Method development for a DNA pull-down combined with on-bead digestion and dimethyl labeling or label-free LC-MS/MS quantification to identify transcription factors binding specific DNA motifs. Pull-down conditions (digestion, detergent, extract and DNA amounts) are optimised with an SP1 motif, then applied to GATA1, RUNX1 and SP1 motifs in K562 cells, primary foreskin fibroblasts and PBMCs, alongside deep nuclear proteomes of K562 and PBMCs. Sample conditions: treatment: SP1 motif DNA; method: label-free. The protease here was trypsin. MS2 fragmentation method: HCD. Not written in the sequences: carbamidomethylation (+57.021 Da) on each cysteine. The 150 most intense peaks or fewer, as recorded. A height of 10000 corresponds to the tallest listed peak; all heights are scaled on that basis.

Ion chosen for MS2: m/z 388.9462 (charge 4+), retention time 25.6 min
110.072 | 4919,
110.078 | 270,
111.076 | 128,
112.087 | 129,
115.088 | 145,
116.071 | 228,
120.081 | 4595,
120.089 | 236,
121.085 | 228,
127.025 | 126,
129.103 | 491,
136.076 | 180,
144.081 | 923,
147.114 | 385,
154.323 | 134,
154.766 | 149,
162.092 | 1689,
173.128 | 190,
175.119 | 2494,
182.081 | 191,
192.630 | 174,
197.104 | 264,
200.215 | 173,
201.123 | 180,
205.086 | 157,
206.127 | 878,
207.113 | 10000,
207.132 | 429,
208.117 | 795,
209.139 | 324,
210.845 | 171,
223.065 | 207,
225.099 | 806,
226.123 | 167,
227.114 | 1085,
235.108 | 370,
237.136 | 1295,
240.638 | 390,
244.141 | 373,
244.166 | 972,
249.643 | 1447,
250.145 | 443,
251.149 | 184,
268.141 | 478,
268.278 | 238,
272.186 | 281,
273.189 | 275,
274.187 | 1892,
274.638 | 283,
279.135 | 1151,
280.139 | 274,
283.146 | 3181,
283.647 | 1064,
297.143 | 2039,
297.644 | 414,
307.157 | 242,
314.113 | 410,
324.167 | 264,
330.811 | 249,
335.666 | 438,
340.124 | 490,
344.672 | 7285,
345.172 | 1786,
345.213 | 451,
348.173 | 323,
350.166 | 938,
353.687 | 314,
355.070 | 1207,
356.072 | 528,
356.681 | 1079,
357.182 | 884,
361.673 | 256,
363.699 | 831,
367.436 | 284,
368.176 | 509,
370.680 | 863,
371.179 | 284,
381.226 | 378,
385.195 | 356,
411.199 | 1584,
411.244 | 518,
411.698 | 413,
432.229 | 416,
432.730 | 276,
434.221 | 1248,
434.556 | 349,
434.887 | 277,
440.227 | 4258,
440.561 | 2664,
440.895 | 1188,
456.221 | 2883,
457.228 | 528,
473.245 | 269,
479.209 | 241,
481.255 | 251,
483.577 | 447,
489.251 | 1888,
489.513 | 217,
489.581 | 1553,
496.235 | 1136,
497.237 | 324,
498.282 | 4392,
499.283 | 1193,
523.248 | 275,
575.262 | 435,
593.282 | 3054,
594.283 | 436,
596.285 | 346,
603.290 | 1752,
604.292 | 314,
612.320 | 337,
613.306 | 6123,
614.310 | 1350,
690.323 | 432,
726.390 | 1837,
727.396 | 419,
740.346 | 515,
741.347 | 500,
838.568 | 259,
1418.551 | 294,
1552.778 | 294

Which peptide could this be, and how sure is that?
SFSRPDHLN[+0.9840]SHVR (0.99)

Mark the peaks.
110.072	imm H
111.076	imm H+i
112.087	imm R-NH3
120.081	imm F
121.085	imm F+i
175.119	y1
197.104	int(SH-CO)
206.127	y3^2
207.113	a2
208.117	a2+i
209.139	int(HV-CO)
225.099	int(SH)
235.108	b2
237.136	int(HV)
240.638	y4-H2O^2
244.141	int(SR)
249.643	y4^2
250.145	y4^2+i
251.149	int(HL)
274.187	y2
307.157	y5^2
324.167	int(SHV)
340.124	int(N[+0.9840]SH)
363.699	y6^2
411.244	y3
432.229	y7^2
432.730	y7^2+i
440.227	y11^3
440.561	y11^3+i
440.895	y11^3+2i
456.221	int(SRPD)
457.228	int(SRPD)+i
481.255	y4-NH3
489.251	y12^3
489.581	y12^3+i
498.282	y4
499.283	y4+i
596.285	y5-NH3
613.306	y5
614.310	y5+i
690.323	b6
726.390	y6
727.396	y6+i

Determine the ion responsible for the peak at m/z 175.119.
You are looking at y1 at m/z 175.119, which corresponds to the last residue (R), charge 1+.